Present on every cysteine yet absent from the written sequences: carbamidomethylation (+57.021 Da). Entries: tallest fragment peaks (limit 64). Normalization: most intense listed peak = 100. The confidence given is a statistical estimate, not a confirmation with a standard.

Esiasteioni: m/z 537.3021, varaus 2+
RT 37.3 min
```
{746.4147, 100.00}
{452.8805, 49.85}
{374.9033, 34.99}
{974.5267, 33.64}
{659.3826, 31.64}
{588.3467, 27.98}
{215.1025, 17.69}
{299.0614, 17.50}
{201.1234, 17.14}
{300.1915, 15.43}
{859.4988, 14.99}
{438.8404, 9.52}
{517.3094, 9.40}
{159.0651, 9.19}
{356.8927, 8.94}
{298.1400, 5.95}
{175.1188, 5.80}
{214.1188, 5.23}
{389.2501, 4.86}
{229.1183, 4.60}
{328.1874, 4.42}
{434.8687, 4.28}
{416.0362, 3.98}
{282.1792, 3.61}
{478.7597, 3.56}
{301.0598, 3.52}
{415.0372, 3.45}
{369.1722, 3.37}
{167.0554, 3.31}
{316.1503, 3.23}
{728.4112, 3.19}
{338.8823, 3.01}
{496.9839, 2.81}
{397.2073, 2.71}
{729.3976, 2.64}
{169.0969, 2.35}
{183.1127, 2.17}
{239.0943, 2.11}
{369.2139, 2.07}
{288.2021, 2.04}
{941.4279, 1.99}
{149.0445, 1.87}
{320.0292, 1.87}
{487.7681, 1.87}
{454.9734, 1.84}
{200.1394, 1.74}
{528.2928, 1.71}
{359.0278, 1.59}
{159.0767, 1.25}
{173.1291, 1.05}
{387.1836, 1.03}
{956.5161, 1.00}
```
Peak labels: 175.1188: y1, 288.2021: y2, 389.2501: y3, 517.3094: y4, 588.3467: y5, 659.3826: y6, 746.4147: y7, 859.4988: y8, 974.5267: y9, 487.7681: y9++, 215.1025: b2, 328.1874: b3, 728.4112: y7-H2O, 956.5161: y9-H2O, 478.7597: y9-H2O++, 397.2073: b4-H2O, 300.1915: a3, 528.2928: precursor-H2O++, 159.0767: int SA, 173.1291: int LS-CO, 183.1127: int LS-H2O, 201.1234: int LS, 229.1183: int N[Deamidated]L, 298.1400: int N[Deamidated]LS-H2O, 316.1503: int N[Deamidated]LS
Match: VN[Deamidated]LSAAQTLR
Confidence: 99%
Precursor error: +1.8 ppm
From protein: Programmed cell death protein 10 (PDCD10, Q9BUL8)
Species: Homo sapiens
Observed mass: 1072.590 Da
Order taken from the database: none

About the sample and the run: The sample was prepared from Homo sapiens. Cleaved with trypsin. The experiment used HCD for fragmentation.